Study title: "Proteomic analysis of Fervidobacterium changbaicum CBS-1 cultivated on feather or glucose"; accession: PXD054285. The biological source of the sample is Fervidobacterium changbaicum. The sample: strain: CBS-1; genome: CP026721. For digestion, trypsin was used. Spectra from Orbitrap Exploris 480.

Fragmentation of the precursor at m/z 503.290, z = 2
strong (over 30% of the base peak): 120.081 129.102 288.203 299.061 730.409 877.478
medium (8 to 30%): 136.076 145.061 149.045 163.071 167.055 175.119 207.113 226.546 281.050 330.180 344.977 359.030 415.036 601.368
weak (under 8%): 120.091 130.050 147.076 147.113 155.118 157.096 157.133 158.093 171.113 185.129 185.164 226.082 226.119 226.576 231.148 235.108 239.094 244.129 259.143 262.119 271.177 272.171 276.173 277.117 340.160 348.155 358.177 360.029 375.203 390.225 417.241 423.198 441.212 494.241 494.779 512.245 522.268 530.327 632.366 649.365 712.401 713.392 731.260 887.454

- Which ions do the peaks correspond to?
  175.119: y1 +R, 288.203: y2 +L, 417.241: y3 +E, 530.327: y4 +L, 601.368: y5 +A, 730.409: y6 +E, 877.478: y7 +F, 276.173: b2 +KF, 158.093: y1-NH3, 271.177: y2-NH3, 712.401: y6-H2O, 713.392: y6-NH3, 259.143: b2-NH3, 494.779: precursor-NH3++, 348.155: int. FEA, 120.081: immonium F

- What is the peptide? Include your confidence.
  KFEALELR (99%)

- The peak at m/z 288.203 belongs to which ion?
  The ion at m/z 288.203 is y2, corresponding to the last 2 residues (LR), charge 1+.

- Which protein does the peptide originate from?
  Enolase (eno, A0ABX5QSN3), residues 46 to 53.

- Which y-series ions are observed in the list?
  y1, y2, y3, y4, y5, y6 and y7.

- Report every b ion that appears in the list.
  b2.